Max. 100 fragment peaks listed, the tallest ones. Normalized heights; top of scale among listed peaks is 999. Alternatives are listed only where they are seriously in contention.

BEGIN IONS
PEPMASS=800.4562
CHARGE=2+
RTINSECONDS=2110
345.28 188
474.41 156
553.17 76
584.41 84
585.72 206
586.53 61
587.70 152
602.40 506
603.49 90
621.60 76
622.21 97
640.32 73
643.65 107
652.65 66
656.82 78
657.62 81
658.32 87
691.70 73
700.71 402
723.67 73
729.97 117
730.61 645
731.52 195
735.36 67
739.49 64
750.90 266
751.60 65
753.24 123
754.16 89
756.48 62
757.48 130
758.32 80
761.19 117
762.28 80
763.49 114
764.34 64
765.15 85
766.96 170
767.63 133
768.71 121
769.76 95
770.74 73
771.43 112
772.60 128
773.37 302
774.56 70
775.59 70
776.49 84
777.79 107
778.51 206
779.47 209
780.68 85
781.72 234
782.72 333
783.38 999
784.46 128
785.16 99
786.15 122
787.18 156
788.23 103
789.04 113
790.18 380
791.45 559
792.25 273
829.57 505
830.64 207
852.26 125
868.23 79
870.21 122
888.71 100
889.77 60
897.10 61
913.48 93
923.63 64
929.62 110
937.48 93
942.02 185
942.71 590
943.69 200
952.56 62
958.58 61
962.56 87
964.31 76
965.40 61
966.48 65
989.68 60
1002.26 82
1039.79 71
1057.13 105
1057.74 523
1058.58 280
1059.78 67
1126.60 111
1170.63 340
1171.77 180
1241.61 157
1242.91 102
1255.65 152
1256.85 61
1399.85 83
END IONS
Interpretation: VTSAALDLVKQEGLR
Chance of being right: 0.99
Modifications: none
Chemical formula: C69H122N20O23
Bond coverage: 10 of 14
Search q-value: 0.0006
Source protein: Phospholipid transfer protein (Pltp, P55065)
Residues whose order the peaks leave open: V1-T2, S3-A4, G13-R15
Peak labels:
345.28 y3
474.41 y4
584.41 y5-H2O
602.40 y5
603.49 y5 isotope
621.60 y11²⁺
640.32 b7-H2O
658.32 b7
700.71 y13²⁺
730.61 y6
731.52 y6 isotope
771.43 b8
791.45 parent-H2O²⁺
829.57 y7
830.64 y7 isotope
942.71 y8
943.69 y8 isotope
1039.79 y9-H2O
1057.74 y9
1058.58 y9 isotope
1126.60 b11
1170.63 y10
1171.77 y10 isotope
1241.61 y11
1255.65 b12
1256.85 b12 isotope
1399.85 y13

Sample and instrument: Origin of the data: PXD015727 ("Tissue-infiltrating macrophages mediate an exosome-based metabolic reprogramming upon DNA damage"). The analysed material came from Mus musculus. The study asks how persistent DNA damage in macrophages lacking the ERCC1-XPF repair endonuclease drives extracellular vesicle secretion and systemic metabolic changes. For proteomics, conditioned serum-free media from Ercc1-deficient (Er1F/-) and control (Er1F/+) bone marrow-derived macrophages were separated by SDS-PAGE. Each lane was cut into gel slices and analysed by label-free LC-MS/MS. Recorded for this sample: run type: fraction series; material: bone marrow-derived macrophage conditioned medium; medium: serum-free medium; time: 24 hours culture; extract: SDS-PAGE gel slices, in-gel trypsin digest. The proteins were cleaved with trypsin. Which instrument? LTQ Orbitrap. Fragments were measured at unit resolution, so match them within 0.5 m/z.